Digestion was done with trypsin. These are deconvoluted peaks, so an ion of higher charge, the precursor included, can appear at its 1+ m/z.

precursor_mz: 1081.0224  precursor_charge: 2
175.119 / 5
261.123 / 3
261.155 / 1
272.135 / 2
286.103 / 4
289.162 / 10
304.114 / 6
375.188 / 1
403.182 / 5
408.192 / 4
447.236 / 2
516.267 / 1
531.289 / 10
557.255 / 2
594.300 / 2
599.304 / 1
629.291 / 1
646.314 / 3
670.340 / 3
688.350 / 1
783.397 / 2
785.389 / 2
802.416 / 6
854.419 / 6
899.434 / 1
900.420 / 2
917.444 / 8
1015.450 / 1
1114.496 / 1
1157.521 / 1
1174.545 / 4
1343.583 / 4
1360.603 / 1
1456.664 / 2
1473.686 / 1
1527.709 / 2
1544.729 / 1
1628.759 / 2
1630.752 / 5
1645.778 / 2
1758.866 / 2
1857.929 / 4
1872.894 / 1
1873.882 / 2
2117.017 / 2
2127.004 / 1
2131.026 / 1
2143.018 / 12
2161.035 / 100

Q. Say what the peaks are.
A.
175.119,y1
289.162,y2
531.289,y4
646.314,y5
802.416,y6
917.444,y7
1174.545,y10
1360.603,y12
1473.686,y13
1544.729,y14
1645.778,y15
1758.866,y16
1857.929,y17
304.114,b3
403.182,b4
516.267,b5
688.350,b7
1630.752,b16
1872.894,b18
272.135,y2-NH3
629.291,y5-NH3
785.389,y6-NH3
899.434,y7-H2O
900.420,y7-NH3
1015.450,y8-NH3
1157.521,y10-NH3
1343.583,y12-NH3
1456.664,y13-NH3
1527.709,y14-NH3
1628.759,y15-NH3
286.103,b3-H2O
599.304,b6-H2O
670.340,b7-H2O
375.188,a4
2161.035,precursor
1873.882,b18 13C

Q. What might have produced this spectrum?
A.
* SSEVLTALGEAADDRDLENR (prob. 0.99)

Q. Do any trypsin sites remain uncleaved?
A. 1, after R15.

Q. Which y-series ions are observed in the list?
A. y1, y2, y4, y5, y6, y7, y10, y12, y13, y14, y15, y16 and y17.

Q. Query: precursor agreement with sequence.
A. By calculation the m/z is 1081.0220, which means an error of +0.4 ppm.

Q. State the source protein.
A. U5 small nuclear ribonucleoprotein 200 kDa helicase (LOC118278594, A0A9R0F426, Spodoptera frugiperda), residues 296 to 315.